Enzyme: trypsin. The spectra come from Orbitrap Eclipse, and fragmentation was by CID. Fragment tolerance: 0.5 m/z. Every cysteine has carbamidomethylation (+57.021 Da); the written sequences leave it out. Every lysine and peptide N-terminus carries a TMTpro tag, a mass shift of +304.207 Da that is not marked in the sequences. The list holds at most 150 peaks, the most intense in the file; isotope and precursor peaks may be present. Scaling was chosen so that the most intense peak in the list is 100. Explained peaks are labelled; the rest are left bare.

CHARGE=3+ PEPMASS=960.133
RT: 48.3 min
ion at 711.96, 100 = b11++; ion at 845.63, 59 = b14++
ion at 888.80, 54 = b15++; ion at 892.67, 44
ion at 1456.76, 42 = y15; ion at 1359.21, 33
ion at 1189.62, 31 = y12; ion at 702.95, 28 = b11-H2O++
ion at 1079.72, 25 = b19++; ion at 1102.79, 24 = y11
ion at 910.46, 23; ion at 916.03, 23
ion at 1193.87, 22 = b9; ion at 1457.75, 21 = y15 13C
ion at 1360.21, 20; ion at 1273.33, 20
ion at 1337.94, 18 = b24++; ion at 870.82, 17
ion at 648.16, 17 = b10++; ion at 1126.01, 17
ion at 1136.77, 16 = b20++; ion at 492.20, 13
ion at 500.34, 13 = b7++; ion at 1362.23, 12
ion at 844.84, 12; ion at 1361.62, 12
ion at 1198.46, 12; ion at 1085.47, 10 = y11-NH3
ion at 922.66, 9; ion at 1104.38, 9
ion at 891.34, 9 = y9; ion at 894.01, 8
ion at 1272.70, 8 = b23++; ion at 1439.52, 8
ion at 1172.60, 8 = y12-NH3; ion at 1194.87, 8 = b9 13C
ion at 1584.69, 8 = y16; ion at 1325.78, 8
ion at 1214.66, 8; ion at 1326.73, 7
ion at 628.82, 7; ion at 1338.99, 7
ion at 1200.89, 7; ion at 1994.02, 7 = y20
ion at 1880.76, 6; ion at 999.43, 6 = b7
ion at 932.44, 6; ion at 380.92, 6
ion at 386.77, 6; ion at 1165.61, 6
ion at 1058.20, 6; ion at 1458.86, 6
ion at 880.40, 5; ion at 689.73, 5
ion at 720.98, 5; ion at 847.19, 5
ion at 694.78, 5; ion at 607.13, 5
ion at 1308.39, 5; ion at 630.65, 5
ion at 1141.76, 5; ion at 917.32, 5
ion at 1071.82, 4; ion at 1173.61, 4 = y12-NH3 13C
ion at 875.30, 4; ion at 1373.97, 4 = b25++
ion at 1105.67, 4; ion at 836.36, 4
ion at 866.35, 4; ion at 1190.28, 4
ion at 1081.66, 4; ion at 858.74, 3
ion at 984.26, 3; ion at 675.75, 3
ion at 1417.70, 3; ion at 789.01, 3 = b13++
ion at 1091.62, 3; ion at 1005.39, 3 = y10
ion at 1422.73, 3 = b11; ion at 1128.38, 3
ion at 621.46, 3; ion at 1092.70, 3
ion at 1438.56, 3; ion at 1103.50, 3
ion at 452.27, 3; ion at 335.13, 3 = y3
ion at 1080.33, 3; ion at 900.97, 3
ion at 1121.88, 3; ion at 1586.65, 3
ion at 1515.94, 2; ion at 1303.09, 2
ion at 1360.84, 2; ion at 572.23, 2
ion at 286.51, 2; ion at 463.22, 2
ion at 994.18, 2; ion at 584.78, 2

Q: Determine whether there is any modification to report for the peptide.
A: No.

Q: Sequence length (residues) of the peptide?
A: A total of 26 residues.

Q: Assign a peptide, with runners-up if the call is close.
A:
  GTHNGNNPPTQPGLSPNGLNSGQMAN, very high

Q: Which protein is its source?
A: Hepatic sodium/bile acid cotransporter (Slc10a1, O08705), residues 337 to 362.

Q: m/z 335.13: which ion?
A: Ion: y3. m/z: 335.13. Corresponds to the last 3 residues (MAN), charge 1+.

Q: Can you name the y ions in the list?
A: y3, y9, y10, y11, y12, y15, y16 and y20.